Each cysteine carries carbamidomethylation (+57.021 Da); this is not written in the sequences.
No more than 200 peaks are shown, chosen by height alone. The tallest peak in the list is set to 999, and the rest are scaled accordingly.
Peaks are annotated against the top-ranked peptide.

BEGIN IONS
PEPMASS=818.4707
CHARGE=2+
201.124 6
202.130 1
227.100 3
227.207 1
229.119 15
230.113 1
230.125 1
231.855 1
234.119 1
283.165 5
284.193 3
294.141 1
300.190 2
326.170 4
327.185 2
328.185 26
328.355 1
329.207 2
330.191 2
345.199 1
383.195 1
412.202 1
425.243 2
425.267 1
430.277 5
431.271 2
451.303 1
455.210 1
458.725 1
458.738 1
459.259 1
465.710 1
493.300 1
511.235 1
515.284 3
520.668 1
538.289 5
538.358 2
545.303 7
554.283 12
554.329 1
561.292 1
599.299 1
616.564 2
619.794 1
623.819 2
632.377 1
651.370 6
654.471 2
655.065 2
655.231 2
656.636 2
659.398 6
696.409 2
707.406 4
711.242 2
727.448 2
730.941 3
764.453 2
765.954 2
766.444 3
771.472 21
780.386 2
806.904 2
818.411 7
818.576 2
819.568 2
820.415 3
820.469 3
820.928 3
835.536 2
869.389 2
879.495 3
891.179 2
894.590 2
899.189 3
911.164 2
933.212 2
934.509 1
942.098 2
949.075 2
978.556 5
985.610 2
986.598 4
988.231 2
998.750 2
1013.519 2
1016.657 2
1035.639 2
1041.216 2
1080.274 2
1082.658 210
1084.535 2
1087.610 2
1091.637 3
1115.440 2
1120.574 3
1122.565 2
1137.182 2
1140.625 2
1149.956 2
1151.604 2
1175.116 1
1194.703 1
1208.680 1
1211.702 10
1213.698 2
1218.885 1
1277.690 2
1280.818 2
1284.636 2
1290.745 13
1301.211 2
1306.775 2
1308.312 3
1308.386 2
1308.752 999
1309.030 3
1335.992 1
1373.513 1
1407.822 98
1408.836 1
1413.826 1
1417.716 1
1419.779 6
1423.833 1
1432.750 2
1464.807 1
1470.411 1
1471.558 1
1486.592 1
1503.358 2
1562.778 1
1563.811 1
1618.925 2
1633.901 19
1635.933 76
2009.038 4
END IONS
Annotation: 430.277: y4+; 545.303: y5+; 771.472: y7+; 985.610: y8+; 1082.658: y9+; 1211.702: y10+; 1308.752: y11+; 1407.822: y12+; 229.119: b2+; 328.185: b3+; 425.243: b4+; 554.283: b5+; 978.556: b8+; 1091.637: b9+; 1277.690: b11+; 1290.745: y11-H2O+; 201.124: a2+; 300.190: a3+; 1635.933: precursor+; 326.170: int(VPE); 538.289: int(PEPK(+86.04)); 538.358: int(PK(+86.04)II); 651.370: int(PEPK(+86.04)I); 764.453: int(PEPK(+86.04)II); 230.125: b2+ 13C; 1408.836: y12+ 13C
Rank 1: DLVPEPK(+86.04)IIDAALR
P(correct): 40%
Alternative assignments: anything else, 60%

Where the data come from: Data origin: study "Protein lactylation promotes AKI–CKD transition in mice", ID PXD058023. Source organism: Mus musculus. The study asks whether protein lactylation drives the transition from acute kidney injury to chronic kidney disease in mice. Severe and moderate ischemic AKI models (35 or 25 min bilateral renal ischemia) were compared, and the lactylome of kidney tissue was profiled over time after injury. Sample details: material: kidney. Enzymatic digestion was performed using trypsin. Spectrometer: timsTOF Pro. Where isotope peaks gave a fragment's charge, it was converted to its singly charged m/z.